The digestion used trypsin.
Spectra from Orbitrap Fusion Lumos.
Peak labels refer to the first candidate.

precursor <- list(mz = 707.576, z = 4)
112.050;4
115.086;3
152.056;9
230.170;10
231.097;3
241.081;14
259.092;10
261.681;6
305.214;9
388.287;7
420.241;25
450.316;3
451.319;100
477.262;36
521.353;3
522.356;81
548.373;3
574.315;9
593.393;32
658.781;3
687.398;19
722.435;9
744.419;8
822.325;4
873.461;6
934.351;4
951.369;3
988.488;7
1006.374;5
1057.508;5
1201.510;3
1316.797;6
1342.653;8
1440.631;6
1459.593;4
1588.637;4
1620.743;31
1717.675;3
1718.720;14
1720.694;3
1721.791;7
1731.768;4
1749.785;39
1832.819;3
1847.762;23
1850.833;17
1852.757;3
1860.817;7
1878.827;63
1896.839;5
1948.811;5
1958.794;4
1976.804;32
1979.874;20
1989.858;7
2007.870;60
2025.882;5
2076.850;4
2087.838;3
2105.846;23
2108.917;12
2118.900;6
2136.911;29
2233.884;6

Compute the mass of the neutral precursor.
Neutral mass = 4 × (m/z − 1.00728) = 2826.275 Da.

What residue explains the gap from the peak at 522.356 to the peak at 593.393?
Spacing 71.037 -> alanine (A), residue mass 71.037.

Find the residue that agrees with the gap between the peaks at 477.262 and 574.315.
A gap of 97.053 fits proline (P), residue mass 97.053.

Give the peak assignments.
451.319 is y1 +K(+304.21), 522.356 is y2 +A, 261.681 is y2^2, 593.393 is y3 +A, 722.435 is y4 +E, 420.241 is b1 +(+304.21)-D, 477.262 is b2 +G, 574.315 is b3 +P, 687.398 is b4 +L, 744.419 is b5 +G, 873.461 is b6 +E, 988.488 is b7 +D, 1440.631 is b10 +S(+79.97)ER, 1718.720 is b12 +YD, 1847.762 is b13 +E, 1976.804 is b14 +E, 2105.846 is b15 +E, 1057.508 is b8-H3PO4, 1342.653 is b10-H3PO4, 1620.743 is b12-H3PO4, 1749.785 is b13-H3PO4, 1878.827 is b14-H3PO4, 1958.794 is b14-H2O, 2007.870 is b15-H3PO4, 2087.838 is b15-H2O, 2136.911 is b16-H3PO4, 1948.811 is a14, 231.097 is int EE-CO, 241.081 is int EE-H2O, 259.092 is int EE, 305.214 is intact tag

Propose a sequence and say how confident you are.
1) (+304.21)-DGPLGEDS(+79.97)ERYDEEEEAAK(+304.21)	99%

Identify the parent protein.
Glycogen [starch] synthase, muscle (Gys1, Q9Z1E4), residues 665 to 683.

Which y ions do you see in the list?
y1, y2, y3 and y4.